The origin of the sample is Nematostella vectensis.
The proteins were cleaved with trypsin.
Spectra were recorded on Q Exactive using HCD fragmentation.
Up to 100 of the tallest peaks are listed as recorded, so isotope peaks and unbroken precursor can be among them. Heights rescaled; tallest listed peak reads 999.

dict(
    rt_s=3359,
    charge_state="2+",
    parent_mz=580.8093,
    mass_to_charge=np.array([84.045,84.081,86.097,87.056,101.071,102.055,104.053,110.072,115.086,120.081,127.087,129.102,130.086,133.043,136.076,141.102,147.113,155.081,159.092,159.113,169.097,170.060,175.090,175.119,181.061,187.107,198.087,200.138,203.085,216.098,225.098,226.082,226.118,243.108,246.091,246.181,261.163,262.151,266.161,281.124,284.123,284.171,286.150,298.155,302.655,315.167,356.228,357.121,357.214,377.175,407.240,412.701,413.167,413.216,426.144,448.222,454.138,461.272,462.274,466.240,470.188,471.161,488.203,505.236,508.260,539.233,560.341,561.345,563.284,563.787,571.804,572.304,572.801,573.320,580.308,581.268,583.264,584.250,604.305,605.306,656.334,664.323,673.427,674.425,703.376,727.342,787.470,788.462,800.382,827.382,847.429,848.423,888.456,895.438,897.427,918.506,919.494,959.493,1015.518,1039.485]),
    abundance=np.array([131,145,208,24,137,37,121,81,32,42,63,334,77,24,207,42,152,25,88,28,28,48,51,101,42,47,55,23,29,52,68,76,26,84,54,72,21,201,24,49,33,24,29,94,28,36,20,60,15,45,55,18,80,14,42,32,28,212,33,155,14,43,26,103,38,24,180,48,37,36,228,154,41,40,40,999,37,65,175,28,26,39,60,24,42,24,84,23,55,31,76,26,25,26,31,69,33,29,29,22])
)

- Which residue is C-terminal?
  Residue: lysine (K).

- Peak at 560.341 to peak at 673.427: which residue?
  It works out to 113.086, which fits leucine or isoleucine (L/I) (residue mass 113.084).

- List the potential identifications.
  {"QNMNIVSQVK": "almost certain"}

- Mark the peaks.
  y_1 at 147.11 | y_2 at 246.18 | y_4 at 461.27 | y_5 at 560.34 | y_6 at 673.43 | y_7 at 787.47 | y_8 at 918.51 | b_2 at 243.11 | y_1-18 at 129.10 | y_1-17 at 130.09 | y_3-18 at 356.23 | y_3-17 at 357.21 | y_9-17 at 1015.52 | y_9-17^2 at 508.26 | b_2-18 at 225.10 | b_2-17 at 226.08 | b_3-17 at 357.12 | b_4-18 at 470.19 | b_4-17 at 471.16 | b_5-18 at 583.26 | b_5-17 at 584.25 | b_8-18 at 897.43 | a_1 at 101.07 | p-18^2 at 571.80 | internal VSQ at 315.17 | immonium Q-17 at 84.05 | immonium K-17 at 84.08 | immonium L/I at 86.10 | immonium N at 87.06 | immonium M at 104.05 | y_4 iso1 at 462.27 | y_5 iso1 at 561.35 | p-18^2 iso1 at 572.30 | p-18^2 iso2 at 572.80 | y_6 iso1 at 674.43

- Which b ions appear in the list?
  b2.